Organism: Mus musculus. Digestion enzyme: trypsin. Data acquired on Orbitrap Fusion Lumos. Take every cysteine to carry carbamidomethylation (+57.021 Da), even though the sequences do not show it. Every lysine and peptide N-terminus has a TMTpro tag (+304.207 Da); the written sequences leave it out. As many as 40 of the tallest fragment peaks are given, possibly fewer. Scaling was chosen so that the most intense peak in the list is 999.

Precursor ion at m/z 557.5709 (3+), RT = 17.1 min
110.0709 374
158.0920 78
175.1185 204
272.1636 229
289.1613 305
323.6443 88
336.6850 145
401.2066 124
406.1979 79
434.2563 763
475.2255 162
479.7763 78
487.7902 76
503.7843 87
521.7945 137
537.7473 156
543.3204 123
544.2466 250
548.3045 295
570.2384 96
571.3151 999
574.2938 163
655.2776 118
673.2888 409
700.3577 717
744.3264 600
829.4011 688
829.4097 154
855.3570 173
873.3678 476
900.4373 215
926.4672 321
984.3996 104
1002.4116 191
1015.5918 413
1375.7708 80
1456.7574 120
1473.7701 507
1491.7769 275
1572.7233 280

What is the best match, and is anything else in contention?
EHEEAES(ph)GEGGR
Probability correct: 99%
Next best: nothing close

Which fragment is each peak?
{"110.07": "imm(H)", "158.09": "y1-NH3", "175.12": "y1", "289.16": "y3", "406.20": "b4-H2O 2+", "434.26": "b1", "475.23": "y5", "543.32": "a2", "544.25": "y6-H3PO4", "570.24": "y11-H3PO4 2+", "571.32": "b2", "673.29": "y7-H3PO4", "700.36": "b3", "744.33": "y8-H3PO4", "829.40": "b4", "873.37": "y9-H3PO4", "900.44": "b5", "1002.41": "y10-H3PO4"}

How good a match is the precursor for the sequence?
The theoretical m/z is 557.5708, which gives an error of +0.2 ppm.